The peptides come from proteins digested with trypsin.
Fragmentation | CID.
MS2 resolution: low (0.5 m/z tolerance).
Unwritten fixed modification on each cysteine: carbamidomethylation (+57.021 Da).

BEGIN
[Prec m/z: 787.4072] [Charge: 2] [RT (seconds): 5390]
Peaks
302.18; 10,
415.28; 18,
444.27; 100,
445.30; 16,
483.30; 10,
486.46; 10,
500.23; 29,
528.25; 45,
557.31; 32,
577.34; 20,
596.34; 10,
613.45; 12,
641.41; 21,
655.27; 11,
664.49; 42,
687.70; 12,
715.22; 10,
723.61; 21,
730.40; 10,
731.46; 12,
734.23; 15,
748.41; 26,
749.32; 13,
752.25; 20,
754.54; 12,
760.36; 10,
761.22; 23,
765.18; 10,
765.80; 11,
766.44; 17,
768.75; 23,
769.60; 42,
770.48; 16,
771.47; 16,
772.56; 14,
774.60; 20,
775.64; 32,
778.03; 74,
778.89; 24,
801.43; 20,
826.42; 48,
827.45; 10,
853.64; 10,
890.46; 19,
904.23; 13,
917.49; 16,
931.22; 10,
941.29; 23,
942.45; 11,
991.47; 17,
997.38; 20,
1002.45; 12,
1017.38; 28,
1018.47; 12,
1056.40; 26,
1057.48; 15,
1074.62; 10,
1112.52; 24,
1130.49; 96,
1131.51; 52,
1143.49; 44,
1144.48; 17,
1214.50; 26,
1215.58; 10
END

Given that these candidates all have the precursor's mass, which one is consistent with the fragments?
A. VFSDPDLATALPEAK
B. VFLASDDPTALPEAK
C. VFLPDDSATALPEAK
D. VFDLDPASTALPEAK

The answer is B.

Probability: 99%
Marked peaks: y4 444.27 | y5 +L 557.31 | y8 +PTA 826.42 | y9 +D 941.29 | y10 +D 1056.40 | y11 +S 1143.49 | y12 +A 1214.50 | y13²⁺ +L 664.49 | b7 748.41 | b10 +PTA 1017.38 | b11 +L 1130.49 | b5-H2O 500.23 | b11-H2O 1112.52 | precursor-H2O²⁺ 778.03 | y4 isotope 445.30 | b7 isotope 749.32 | y8 isotope 827.45 | y9 isotope 942.45 | b10 isotope 1018.47 | y10 isotope 1057.48 | b11 isotope 1131.51 | y11 isotope 1144.48 | y12 isotope 1215.58